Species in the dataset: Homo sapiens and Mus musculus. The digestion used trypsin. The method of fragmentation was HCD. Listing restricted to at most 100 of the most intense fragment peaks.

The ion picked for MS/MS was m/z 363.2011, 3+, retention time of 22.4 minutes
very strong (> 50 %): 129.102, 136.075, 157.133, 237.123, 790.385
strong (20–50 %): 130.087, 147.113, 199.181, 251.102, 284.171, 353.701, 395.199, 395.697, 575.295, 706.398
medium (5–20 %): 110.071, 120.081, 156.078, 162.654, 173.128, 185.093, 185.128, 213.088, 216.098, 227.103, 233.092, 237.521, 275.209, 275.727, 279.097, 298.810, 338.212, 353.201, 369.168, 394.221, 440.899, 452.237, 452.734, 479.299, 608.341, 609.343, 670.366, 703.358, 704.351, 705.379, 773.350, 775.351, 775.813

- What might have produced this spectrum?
  ALISQYQHK, 99%

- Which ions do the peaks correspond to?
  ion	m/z
y1	147.113
y2	284.171
y4	575.295
y5	703.358
y6	790.385
y6²⁺	395.697
y7²⁺	452.237
b2	185.128
y1-H2O	129.102
y1-NH3	130.087
y3-H2O	394.221
y3-NH3	395.199
y6-NH3	773.350
a2	157.133
int. SQ	216.098
H immonium	110.071
Y immonium	136.075

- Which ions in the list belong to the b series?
  b2.

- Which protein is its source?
  Dedicator of cytokinesis protein 3 (Dock3, Q8CIQ7, Mus musculus), residues 1520 to 1528.

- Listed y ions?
  y1, y2, y4, y5, y6 and y7.

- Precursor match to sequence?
  By calculation the m/z is 363.2013, which means an error of -0.7 ppm.